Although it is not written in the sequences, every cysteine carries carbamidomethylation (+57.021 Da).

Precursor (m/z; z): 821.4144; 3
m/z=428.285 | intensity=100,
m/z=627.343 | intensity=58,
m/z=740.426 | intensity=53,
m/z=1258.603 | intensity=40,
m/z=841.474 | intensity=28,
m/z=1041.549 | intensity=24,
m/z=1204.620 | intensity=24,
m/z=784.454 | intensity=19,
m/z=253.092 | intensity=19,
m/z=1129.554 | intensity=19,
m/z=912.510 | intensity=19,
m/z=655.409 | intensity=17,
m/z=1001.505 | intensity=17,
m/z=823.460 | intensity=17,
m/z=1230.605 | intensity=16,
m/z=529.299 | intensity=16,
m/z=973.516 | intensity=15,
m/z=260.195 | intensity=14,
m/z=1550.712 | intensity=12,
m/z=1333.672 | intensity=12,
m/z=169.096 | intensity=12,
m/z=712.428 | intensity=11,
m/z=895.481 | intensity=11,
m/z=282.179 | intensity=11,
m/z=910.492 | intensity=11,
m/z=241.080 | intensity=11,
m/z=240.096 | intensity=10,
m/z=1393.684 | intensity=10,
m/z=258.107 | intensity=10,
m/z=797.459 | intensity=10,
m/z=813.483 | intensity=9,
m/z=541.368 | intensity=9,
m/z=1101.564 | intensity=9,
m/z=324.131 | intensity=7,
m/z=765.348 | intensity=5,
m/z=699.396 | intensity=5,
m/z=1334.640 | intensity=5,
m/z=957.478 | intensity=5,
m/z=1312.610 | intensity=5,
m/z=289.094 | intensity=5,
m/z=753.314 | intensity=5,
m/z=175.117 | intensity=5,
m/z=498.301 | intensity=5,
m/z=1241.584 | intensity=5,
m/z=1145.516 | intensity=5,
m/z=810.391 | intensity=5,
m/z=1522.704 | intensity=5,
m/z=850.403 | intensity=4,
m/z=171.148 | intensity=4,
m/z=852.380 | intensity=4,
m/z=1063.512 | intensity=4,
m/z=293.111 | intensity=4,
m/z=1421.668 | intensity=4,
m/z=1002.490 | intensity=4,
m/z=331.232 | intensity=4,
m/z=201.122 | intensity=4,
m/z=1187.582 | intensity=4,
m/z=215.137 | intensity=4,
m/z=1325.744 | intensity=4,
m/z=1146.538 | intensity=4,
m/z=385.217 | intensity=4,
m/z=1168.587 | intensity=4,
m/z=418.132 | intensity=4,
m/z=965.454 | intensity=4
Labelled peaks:
260.195  y2
331.232  y3
428.285  y4
541.368  y5
655.409  y6
784.454  y7
912.510  y8
1041.549  y9
1204.620  y10
385.217  b3
498.301  b4
627.343  b5
740.426  b6
841.474  b7
1001.505  b8
1129.554  b9
1258.603  b10
1421.668  b11
1550.712  b12
895.481  y8-NH3
1187.582  y10-NH3
823.460  b7-H2O
1241.584  b10-NH3
712.428  a6
813.483  a7
1101.564  a9
1230.605  a10
1522.704  a12
169.096  int. PA
215.137  int. IT
240.096  int. QE-H2O
258.107  int. QE
282.179  int. LPA
289.094  int. CQ
293.111  int. EY
Peptide candidates:
* LRDIEITCQEYEQENLPALK, 0.99
Formula: C106H172N28O37S
Mass error: +2.2 ppm
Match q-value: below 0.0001
Precursor neutral mass: 2461.221 Da

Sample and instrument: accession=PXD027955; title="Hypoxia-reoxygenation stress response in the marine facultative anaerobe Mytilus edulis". The material is from Mytilus edulis. The sample: material: digestive gland mitochondria; extract: phosphoprotein enrichment; treatment: normoxic control. For digestion, trypsin was used. MS instrument: Q Exactive.